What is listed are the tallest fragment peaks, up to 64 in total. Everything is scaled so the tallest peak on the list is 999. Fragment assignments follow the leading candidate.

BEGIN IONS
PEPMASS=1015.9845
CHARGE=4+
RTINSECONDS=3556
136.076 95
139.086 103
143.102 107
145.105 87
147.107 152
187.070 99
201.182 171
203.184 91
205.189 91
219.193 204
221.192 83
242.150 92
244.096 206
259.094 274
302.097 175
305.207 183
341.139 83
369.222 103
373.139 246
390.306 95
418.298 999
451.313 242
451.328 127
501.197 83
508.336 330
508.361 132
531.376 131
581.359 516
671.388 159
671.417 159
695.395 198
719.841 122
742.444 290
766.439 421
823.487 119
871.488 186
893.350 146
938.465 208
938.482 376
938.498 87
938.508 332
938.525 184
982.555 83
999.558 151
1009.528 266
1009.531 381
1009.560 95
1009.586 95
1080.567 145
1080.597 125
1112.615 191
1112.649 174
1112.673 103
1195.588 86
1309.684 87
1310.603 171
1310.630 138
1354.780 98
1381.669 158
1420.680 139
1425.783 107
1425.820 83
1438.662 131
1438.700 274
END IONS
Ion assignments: y1 451.313 | y2 508.336 | y4 742.444 | y5 871.488 | y6 999.558 | y7 1112.615 | y10 1425.783 | b1 418.298 | b2 581.359 | b4 695.395 | b5 766.439 | b7 938.482 | b8 1009.528 | b9 1080.567 | b10 1195.588 | b11 1310.630 | b12 1381.669 | b13 1438.662 | b13-H2O 1420.680 | a1 390.306 | int(DA) 187.070 | int(LQ) 242.150 | int(EE) 259.094 | int(ADD) 302.097 | imm Y 136.076
Interpretation: [+304.2054]-IYGGAGDAADDAGVAAAGDELNEEVAEILQEAYGK[+304.2054] [almost certain, 99%]
PTMs: an iTRAQ 8-plex tag on the N-terminus and an iTRAQ 8-plex tag on K35
Matched intensity: 51%
Backbone bonds with an ion: 18 of 34
Measured neutral mass: 4059.909 Da
Order not fixed by the main ion series: G6-D7, V14-V25, A26-I28, A32-Y33

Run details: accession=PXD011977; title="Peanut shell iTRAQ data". The biological source of the sample is Arachis hypogaea. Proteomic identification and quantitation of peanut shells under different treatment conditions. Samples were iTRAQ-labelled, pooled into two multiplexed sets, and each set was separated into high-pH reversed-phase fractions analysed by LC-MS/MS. Recorded for this sample: run type: fraction series; material: shell; extract: high-pH reversed-phase peptide fraction; itraq channels: mixed treatment conditions. The protease here was trypsin. Mass spectrometer: TripleTOF 5600.